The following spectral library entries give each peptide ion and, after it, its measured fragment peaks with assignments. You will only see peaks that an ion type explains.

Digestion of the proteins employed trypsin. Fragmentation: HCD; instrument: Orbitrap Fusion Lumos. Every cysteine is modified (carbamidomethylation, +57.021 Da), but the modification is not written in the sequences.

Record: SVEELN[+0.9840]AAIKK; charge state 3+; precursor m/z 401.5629
102.056(0.04) = imm E
129.103(0.33) = y1-H2O
130.088(0.08) = y1-NH3
147.114(0.14) = y1
159.114(1.00) = a2
187.073(0.04) = int N[+0.9840]A
187.109(0.12) = b2
201.125(0.06) = int VE-CO
229.120(0.09) = int VE
231.099(0.16) = int EE-CO
241.084(0.11) = int EE-H2O
242.188(0.06) = int IK
257.199(0.05) = y2-H2O
258.111(0.14) = int N[+0.9840]AA
259.094(0.12) = int EE
265.689(0.02) = y5²⁺
275.210(0.23) = y2
300.156(0.05) = int LN[+0.9840]A
371.195(0.12) = int LN[+0.9840]AA
388.295(0.08) = y3
435.262(0.04) = y8-H2O²⁺
459.333(0.11) = y4
499.785(0.06) = y9-H2O²⁺
530.372(0.19) = y5
645.400(0.27) = y6
758.485(0.14) = y7
Confidence: confident